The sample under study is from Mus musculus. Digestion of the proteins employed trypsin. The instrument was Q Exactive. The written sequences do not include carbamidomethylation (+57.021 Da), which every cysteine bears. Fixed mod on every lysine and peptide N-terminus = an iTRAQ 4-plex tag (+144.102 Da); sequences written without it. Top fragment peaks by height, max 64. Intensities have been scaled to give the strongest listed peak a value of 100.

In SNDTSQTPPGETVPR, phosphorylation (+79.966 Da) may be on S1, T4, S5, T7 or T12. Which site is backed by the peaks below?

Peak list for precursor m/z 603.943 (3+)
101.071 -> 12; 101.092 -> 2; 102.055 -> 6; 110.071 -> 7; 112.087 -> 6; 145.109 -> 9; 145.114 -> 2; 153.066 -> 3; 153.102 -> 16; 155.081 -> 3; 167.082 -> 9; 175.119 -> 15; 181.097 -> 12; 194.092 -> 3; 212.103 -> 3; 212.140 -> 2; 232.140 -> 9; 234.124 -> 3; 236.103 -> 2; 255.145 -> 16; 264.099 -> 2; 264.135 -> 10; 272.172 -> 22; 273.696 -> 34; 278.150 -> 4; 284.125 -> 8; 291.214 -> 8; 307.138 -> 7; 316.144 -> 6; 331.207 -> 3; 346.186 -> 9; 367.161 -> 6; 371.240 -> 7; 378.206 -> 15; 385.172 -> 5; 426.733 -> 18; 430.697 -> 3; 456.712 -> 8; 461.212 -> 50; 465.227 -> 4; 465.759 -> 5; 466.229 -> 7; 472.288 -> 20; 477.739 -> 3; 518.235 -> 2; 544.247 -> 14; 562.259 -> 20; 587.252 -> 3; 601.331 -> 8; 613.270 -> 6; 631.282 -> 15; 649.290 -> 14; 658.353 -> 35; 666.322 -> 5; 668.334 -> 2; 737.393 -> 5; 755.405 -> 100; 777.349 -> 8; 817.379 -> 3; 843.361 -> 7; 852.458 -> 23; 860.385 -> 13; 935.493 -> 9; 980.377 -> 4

b5 at 649.290 and b6 at 777.349 can be matched with the modification on T7, but not with it on S5. The assignment to T7 agrees with b4 at 562.259, b5 at 649.290 and b6 at 777.349, while the assignment to T4 does not. y6 at 658.353, y7 at 755.405 and y8 at 852.458 will fit T7 but will not fit T12. Assigned site T7: SNDTSQT(+79.97)PPGETVPR.

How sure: 99%
Peak annotations: 755.405: y7 | 461.212: b3 | 658.353: y6 | 852.458: y8 | 272.172: y2 | 472.288: y4 | 562.259: b4 | 426.733: y8++ | 255.145: y2-NH3 | 631.282: b5-H2O | 175.119: y1 | 378.206: y7++ | 544.247: b4-H2O | 649.290: b5 | 860.385: b7-H3PO4 | 101.071: immonium Q | 935.493: y9-H3PO4 | 232.140: b1 | 346.186: b2 | 145.109: tag ion | 284.125: internal-PGE | 777.349: b6 | 601.331: y5 | 371.240: y3 | 112.087: immonium R-NH3 | 102.055: immonium E | 737.393: y7-H2O | 385.172: internal-PGET | 155.081: internal-PG